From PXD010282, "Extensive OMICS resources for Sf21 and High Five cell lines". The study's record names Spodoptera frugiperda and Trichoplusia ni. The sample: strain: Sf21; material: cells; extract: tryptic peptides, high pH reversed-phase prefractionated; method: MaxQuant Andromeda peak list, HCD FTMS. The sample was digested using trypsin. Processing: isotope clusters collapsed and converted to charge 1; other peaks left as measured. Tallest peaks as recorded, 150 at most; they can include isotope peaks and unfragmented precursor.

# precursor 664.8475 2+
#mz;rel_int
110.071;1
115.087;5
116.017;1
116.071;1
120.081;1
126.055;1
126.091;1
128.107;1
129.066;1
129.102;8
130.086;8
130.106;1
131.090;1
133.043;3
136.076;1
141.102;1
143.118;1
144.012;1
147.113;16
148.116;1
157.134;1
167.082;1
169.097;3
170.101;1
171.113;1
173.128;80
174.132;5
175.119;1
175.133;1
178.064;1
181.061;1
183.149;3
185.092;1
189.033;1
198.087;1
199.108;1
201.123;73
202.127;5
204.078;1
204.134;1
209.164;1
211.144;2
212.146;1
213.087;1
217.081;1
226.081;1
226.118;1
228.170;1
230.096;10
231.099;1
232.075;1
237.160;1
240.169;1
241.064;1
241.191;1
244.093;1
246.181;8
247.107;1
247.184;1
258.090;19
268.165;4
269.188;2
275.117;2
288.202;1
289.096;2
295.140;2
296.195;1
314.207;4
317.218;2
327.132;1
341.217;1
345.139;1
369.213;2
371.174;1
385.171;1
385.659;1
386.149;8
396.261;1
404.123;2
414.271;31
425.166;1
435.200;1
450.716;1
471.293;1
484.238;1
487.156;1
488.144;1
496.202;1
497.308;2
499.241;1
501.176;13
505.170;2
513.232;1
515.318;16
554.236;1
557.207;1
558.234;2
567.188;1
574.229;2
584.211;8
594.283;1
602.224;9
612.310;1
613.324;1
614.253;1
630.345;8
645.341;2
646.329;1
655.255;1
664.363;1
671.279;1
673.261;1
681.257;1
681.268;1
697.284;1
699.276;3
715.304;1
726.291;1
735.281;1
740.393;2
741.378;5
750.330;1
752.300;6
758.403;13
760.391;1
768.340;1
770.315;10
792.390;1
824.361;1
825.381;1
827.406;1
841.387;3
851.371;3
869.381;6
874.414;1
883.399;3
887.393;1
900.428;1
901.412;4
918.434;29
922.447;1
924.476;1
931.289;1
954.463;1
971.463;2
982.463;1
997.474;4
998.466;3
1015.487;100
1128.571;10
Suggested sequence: SILPC(cam)QDTPAVK
Chance of being right: 99%
PTMs: carbamidomethylation on C5
Backbone bonds with an ion: 10 of 11
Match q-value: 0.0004
From protein: Leukotriene A-4 hydrolase isoform X1 (LOC118266432, A0A9R0EHW0)
Protein positions: 215-226
Species: Spodoptera frugiperda
Matched peaks: y(1) (147.113), y(2) (246.181), y(3) (317.218), y(4) (414.271), y(5) (515.318), y(6) (630.345), y(7) (758.403), y(8) (918.434), y(9) (1015.487), y(10) (1128.571), b(2) (201.123), b(3) (314.207), y(1)-H2O (129.102), y(1)-NH3 (130.086), y(2)-H2O (228.170), y(4)-H2O (396.261), y(5)-H2O (497.308), y(6)-NH3 (613.324), y(7)-H2O (740.393), y(7)-NH3 (741.378), y(8)-H2O (900.428), y(8)-NH3 (901.412), y(8)-H2O++ (450.716), y(9)-H2O (997.474), y(9)-H2O++ (499.241), b(3)-H2O (296.195), a(2) (173.128), PA-CO internal (141.102), AV-CO internal (143.118), PA internal (169.097), AV internal (171.113), LP-CO internal (183.149), TP internal (199.108), LP internal (211.144), DT internal (217.081), PC(cam)-CO internal (230.096), QD internal (244.093), PC(cam) internal (258.090), PAV internal (268.165), C(cam)Q internal (289.096), QDT-H2O internal (327.132), QDT internal (345.139), TPAV internal (369.213), LPC(cam) internal (371.174), DTPA internal (385.171), PC(cam)Q internal (386.149), C(cam)QD internal (404.123), PC(cam)QD internal (501.176), C(cam)QDT internal (505.170), PC(cam)QDT internal (602.224), PC(cam)QDTP internal (699.276), immonium C(cam) (133.043), y(1)-H2O isotope (130.106), y(1)-NH3 isotope (131.090), y(1) isotope (148.116), PA internal isotope (170.101), a(2) isotope (174.132), b(2) isotope (202.127), LP internal isotope (212.146), PC(cam)-CO internal isotope (231.099), y(2) isotope (247.184)